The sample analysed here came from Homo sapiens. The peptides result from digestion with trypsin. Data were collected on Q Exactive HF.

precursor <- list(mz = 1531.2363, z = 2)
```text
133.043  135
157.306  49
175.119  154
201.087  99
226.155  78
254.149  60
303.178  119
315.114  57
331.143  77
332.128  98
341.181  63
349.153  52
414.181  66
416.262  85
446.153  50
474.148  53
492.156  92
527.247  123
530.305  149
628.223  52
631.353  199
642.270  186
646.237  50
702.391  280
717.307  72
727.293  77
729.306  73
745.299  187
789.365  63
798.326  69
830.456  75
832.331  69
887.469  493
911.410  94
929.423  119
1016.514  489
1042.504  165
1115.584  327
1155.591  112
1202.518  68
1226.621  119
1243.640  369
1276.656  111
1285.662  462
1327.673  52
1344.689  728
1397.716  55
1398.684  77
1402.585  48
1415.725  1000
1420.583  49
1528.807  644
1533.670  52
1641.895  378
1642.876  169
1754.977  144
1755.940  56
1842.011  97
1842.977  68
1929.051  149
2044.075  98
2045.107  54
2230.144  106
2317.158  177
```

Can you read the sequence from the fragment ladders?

The 2+ precursor at m/z 1531.2363 corresponds to a neutral mass of 3060.458 Da.

y ions: C-terminus first, starting mass water plus a proton (19.018):
y1 175.119: +156.101 = R
y2 303.178: +128.059 = Q
y3 416.262: +113.084 = L/I
y4 530.305: +114.043 = N
y5 631.353: +101.048 = T
y6 702.391: +71.038 = A
y7 830.456: +128.065 = Q
y8 887.469: +57.013 = G
y9 1016.514: +129.045 = E
y10 1115.584: +99.070 = V
y11 1243.640: +128.056 = Q
y12 1344.689: +101.049 = T
y13 1415.725: +71.036 = A
y14 1528.807: +113.082 = L/I
y15 1641.895: +113.088 = L/I
y16 1754.977: +113.082 = L/I
y17 1842.011: +87.034 = S
y18 1929.051: +87.040 = S
y19 2044.075: +115.024 = D
y ion 2230.144: +186.069 = a gap that may be W, or A + D, or E + G (this step gives no order)
y ion 2317.158: +87.014 = S
Step from the last y ion to MH+: 744.31 = an unread stretch

For the b series, read from the N-terminus and start from a proton (1.007):
b2 201.087: +200.080 = a gap that may be A + E (this step gives no order)
b3 332.128: +131.041 = M
b4 492.156: +160.028 = C(+57.02)
b6 646.237: +154.081 = a gap that may be G + P (this step gives no order)
b7 745.299: +99.062 = V
b8 832.331: +87.032 = S
b ion 1420.583: +588.252 = an unread stretch
b ion 1533.670: +113.087 = L/I

So far the sequence reads <200.080>MC(cam)<154.081>VS<186.069>DSSLLLATQVEGQATNLQR, with masses in place of the unread parts. I and L are not distinguished.

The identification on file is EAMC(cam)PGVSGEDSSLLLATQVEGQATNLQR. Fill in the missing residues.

EA weighs 200.080, for the gap of 200.080.
PG weighs 154.074, for the gap of 154.081.
GE weighs 186.064, for the gap of 186.069.
The peptide's calculated mass is 3060.449 Da.

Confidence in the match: firm, 99%
Marked peaks: 175.119 (y1); 303.178 (y2); 416.262 (y3); 530.305 (y4); 631.353 (y5); 702.391 (y6); 830.456 (y7); 887.469 (y8); 1016.514 (y9); 1115.584 (y10); 1243.640 (y11); 1344.689 (y12); 1415.725 (y13); 1528.807 (y14); 1641.895 (y15); 1754.977 (y16); 1842.011 (y17); 1929.051 (y18); 2044.075 (y19); 2230.144 (y21); 2317.158 (y22); 1285.662 (y25++); 201.087 (b2); 332.128 (b3); 492.156 (b4); 646.237 (b6); 745.299 (b7); 832.331 (b8); 1420.583 (b14); 1533.670 (b15); 1226.621 (y11-NH3); 1327.673 (y12-NH3); 1397.716 (y13-H2O); 1276.656 (y25-H2O++); 474.148 (b4-H2O); 628.223 (b6-H2O); 727.293 (b7-H2O); 717.307 (a7); 254.149 (int. PGV); 315.114 (int. C(cam)PG); 341.181 (int. PGVS); 414.181 (int. C(cam)PGV); 446.153 (int. MC(cam)PG); 527.247 (int. PGVSGE); 133.043 (immonium C(cam))